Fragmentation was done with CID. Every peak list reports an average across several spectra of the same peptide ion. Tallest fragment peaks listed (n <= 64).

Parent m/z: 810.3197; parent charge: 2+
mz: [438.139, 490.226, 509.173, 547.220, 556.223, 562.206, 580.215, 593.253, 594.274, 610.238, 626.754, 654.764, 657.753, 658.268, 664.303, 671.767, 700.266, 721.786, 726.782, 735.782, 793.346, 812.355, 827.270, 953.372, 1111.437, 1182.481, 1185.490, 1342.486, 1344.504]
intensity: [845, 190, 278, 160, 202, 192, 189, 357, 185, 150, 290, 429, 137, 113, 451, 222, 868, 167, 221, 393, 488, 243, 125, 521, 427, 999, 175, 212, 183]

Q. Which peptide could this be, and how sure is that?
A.
  KFGEMAEC(+57.02)SAAC(+57.02)GAM (confident)

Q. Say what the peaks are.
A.
438.139: y4
509.173: y5
547.220: b10-H2O++
556.223: b10++
580.215: y6
664.303: b6
671.767: b12++
700.266: b13++
726.782: b14-H2O++
735.782: b14++
793.346: b7
827.270: y8
953.372: b8
1111.437: b10
1182.481: b11
1342.486: b12